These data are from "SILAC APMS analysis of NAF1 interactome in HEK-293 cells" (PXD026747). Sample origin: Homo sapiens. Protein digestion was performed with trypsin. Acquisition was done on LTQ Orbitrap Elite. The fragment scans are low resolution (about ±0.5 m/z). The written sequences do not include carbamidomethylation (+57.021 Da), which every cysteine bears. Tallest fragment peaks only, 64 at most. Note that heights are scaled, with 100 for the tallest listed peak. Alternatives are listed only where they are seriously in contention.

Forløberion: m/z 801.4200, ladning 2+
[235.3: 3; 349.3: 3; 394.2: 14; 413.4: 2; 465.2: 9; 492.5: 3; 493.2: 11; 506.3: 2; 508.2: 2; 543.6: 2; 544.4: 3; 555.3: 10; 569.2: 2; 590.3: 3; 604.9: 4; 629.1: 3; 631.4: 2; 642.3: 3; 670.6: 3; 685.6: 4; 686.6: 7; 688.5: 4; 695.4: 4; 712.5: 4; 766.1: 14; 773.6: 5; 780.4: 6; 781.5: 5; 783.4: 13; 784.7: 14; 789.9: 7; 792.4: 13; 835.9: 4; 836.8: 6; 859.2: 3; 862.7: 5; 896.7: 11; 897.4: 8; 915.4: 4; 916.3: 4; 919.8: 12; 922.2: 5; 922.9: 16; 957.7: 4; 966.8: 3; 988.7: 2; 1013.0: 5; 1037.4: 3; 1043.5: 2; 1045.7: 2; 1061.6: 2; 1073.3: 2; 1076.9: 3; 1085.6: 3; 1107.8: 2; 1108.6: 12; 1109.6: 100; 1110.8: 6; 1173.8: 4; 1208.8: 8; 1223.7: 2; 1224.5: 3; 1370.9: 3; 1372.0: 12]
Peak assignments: 712.5 (y6); 1109.6 (y9); 555.3 (y9²⁺); 1208.8 (y10); 604.9 (y10²⁺); 394.2 (b3); 493.2 (b4); 590.3 (b5); 1037.4 (b8); 1223.7 (b10); 695.4 (y6-NH3); 465.2 (a4); 792.4 (precursor-H2O²⁺); 1110.8 (y9+i)
Sequences that fit:
* MVYVPNWFSVDLK[Label:2H(4)]: 99%
Modifications: a SILAC label on K13
Theoretical neutral mass: 1600.8261 Da
Precursor mass error: -0.4 ppm
Matched intensity: 43%
Cleavages seen: 6 of 12
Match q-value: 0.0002
Observed mass: 1600.825 Da